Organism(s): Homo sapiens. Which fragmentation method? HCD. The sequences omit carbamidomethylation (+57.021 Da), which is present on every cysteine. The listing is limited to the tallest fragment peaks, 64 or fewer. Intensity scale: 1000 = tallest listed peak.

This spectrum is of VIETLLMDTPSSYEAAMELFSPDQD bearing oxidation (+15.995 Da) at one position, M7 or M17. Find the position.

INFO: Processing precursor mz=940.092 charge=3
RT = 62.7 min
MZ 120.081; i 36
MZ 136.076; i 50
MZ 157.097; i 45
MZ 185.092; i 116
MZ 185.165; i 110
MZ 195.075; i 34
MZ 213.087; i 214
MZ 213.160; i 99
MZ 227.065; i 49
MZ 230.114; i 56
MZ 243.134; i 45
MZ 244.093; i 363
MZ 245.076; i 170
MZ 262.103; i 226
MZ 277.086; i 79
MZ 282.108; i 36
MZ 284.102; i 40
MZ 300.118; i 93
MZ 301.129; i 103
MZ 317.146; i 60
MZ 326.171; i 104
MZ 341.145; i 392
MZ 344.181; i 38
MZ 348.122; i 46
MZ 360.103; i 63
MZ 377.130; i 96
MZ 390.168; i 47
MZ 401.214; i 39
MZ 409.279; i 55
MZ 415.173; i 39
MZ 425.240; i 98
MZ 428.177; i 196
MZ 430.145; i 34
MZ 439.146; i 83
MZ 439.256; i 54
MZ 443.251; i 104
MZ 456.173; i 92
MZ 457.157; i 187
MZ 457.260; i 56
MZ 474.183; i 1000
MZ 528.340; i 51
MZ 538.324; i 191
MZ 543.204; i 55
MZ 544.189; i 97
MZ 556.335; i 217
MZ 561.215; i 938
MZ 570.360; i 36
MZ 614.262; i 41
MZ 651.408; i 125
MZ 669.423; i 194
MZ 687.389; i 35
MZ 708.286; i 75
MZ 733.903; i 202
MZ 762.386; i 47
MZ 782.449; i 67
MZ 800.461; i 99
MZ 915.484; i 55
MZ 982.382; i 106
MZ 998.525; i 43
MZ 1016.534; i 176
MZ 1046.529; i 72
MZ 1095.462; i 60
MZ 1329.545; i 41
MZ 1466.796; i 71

The location is M17: VIETLLMDTPSSYEAAM(+15.99)ELFSPDQD. Supporting ion data: b7 at 800.461, b8 at 915.484 and b9 at 1016.534. Fit: M17, not M7.

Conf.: 99%
Fragment assignments:
imm F: 120.08
imm Y: 136.08
int(PS-CO): 157.10
int(PS): 185.09
a2: 185.17
int(PD): 213.09
b2: 213.16
int(IE): 243.13
y2-H2O: 244.09
y2-NH3: 245.08
y2: 262.10
int(M(+15.99)E): 277.09
int(SPD-H2O): 282.11
int(SPD): 300.12
int(IET-H2O): 326.17
int(PDQ): 341.15
int(IET): 344.18
int(MDT): 348.12
y3-NH3: 360.10
y3: 377.13
int(M(+15.99)EL): 390.17
b4-H2O: 425.24
int(SPDQ): 428.18
b4: 443.25
y4-H2O: 456.17
y4-NH3: 457.16
y4: 474.18
a5: 528.34
b5-H2O: 538.32
y5-H2O: 543.20
y5-NH3: 544.19
b5: 556.34
y5: 561.22
b6-H2O: 651.41
b6: 669.42
y6: 708.29
b7-H2O: 782.45
b7: 800.46
b8: 915.48
b9-H2O: 998.53
b9: 1016.53